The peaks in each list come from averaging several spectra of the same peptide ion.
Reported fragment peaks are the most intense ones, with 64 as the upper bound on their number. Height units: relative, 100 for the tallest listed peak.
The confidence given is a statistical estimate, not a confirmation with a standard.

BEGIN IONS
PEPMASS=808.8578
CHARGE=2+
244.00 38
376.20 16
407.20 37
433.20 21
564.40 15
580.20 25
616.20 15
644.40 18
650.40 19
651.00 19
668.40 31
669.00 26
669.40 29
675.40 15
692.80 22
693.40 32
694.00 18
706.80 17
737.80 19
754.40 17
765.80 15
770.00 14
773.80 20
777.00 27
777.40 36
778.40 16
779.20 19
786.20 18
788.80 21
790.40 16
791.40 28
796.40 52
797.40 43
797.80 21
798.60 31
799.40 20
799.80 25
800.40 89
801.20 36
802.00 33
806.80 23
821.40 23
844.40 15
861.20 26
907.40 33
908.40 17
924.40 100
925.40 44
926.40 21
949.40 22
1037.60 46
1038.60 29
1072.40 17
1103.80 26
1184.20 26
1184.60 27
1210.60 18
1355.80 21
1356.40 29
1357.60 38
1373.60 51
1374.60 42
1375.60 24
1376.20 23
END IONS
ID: MADDFIQQM[Oxidation]NYPK, almost certain, 99%
Mods: oxidation on M9 | Theoretical neutral mass: 1615.7011 Da | Order not shown by the fragments: M1-D4, M9-N10, P12-K13
Peak assignments:
* 924.40 = y7
* 796.40 = y6
* 1373.60 = b11
* 1037.60 = y8
* 925.40 = y7 13C
* 1374.60 = b11 13C
* 244.00 = y2
* 407.20 = y3
* 693.40 = b6
* 668.40 = y5
* 1038.60 = y8 13C
* 1184.60 = y9
* 580.20 = b5
* 821.40 = b7
* 949.40 = b8
* 433.20 = b4
* 650.40 = y5-18 or y10^2
* 1210.60 = b10
* 675.40 = b6-18

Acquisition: Sample source (organism): Danio rerio. The peptide ions were fragmented by CID. MS2 resolution: low (0.5 m/z tolerance).